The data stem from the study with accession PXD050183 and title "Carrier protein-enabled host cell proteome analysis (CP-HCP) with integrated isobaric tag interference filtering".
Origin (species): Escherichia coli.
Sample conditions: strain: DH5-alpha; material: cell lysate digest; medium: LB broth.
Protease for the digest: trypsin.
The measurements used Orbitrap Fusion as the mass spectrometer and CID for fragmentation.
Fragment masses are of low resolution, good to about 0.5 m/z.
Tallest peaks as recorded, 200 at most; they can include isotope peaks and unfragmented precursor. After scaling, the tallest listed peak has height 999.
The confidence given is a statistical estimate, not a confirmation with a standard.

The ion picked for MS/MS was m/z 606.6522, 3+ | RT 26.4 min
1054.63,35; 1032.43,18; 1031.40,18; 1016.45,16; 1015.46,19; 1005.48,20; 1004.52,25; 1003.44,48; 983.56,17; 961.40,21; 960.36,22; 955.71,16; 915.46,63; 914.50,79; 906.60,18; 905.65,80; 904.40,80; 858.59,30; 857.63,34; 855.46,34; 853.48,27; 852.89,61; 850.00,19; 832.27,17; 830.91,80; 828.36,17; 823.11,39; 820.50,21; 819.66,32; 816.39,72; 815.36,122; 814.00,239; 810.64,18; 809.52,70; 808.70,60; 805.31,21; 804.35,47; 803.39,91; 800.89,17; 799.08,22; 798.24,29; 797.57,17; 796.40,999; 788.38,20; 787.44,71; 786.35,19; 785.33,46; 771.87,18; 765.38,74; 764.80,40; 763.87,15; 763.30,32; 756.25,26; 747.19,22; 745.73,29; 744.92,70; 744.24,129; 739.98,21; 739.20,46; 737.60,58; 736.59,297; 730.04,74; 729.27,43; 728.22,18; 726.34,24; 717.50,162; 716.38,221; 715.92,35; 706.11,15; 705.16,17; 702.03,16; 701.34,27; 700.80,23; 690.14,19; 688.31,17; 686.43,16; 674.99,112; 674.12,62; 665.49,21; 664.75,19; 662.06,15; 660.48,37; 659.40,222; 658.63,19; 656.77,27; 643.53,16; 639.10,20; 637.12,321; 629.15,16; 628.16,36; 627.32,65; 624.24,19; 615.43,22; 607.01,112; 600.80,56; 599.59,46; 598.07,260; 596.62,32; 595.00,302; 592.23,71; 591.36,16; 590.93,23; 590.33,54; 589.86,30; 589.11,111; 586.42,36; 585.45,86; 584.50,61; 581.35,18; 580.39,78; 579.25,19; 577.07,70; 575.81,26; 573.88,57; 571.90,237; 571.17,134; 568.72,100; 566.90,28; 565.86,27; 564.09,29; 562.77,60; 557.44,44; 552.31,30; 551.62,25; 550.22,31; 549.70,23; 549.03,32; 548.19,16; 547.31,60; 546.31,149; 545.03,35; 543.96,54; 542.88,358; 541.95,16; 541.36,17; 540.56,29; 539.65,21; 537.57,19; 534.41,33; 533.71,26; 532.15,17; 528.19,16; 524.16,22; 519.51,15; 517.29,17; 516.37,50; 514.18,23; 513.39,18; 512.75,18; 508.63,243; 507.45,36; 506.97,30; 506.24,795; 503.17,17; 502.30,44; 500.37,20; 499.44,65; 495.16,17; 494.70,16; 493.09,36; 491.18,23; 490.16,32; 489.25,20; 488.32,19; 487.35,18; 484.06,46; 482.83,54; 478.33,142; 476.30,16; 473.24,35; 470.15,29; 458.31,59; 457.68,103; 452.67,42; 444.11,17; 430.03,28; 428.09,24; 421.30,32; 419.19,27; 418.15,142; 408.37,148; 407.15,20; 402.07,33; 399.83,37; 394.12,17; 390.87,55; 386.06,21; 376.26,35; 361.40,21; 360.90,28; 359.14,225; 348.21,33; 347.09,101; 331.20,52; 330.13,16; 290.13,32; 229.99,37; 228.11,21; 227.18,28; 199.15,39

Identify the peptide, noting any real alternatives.
(tmt)-GDQWVVTSGLQAGDR, confident, 99%

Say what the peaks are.
y2 290.13, y3 347.09, y4 418.15, y5 546.31, y6 659.40, y8 803.39, y9 904.40, b5 815.36, b5++ 408.37, b6 914.50, b7++ 508.63, b10++ 637.12, b12++ 736.59, b8-H2O++ or y11-H2O++ 542.88, b4 or y7 716.38, y4 isotope 419.19, y5 isotope 547.31, y6 isotope 660.48, y8 isotope 804.35, b5 isotope 816.39

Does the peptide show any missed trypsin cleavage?
No site was missed.

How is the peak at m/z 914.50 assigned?
m/z 914.50 is due to b6, that is, the first 6 residues (GDQWVV), charge 1+.

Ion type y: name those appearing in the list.
y2, y3, y4, y5, y6, y8 and y9.